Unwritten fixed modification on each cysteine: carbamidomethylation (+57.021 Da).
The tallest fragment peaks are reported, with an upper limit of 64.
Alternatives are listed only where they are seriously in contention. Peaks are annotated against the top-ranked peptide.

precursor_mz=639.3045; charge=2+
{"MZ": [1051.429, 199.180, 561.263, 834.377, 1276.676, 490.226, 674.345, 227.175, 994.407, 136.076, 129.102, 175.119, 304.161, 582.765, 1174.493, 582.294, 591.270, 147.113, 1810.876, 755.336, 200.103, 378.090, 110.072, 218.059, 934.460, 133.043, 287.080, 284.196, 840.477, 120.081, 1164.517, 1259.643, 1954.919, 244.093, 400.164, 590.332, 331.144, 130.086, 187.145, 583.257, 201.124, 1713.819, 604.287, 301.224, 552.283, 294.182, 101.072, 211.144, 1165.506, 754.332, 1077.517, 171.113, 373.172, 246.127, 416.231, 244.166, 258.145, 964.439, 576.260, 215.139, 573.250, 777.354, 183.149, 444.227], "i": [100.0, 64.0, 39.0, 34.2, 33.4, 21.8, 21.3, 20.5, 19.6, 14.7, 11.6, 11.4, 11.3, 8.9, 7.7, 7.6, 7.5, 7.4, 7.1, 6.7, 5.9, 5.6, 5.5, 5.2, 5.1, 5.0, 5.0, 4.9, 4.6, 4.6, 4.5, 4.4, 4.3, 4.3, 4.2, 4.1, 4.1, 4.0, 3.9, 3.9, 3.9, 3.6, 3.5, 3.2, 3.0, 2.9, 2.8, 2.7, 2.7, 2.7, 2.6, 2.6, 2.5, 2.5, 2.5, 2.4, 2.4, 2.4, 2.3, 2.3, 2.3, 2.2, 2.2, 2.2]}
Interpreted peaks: y1 175.119, y2 304.161, y4 490.226, y5 561.263, y6 674.345, y7 834.377, y8 994.407, y9 1051.429, y10 1164.517, y10++ 582.765, b2 227.175, b3 284.196, b4 444.227, a2 199.180, a4 416.231, internal-LG 171.113, internal-GC 218.059, internal-LGC 331.144, internal-GCC 378.090, Imm-C(cam) 133.043
Top hit: LLGCCIAGEER
Certainty: confident, 99%
Modifications: only the fixed ones
Molecular formula: C51H88N16O18S2
Calculated mass: 1276.5904 Da
Backbone bonds with an ion: 9 of 10
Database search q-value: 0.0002

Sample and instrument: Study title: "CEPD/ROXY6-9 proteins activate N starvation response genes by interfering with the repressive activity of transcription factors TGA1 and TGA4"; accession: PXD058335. The sample material stems from Arabidopsis thaliana. Experimental condition: strain: Col-0; material: root; treatment: biotin 150 µM, 1 h; extract: streptavidin pull-down of biotinylated proteins. Protein cleavage by trypsin. The spectra were recorded on Q Exactive HF. These are deconvoluted peaks, so an ion of higher charge, the precursor included, can appear at its 1+ m/z.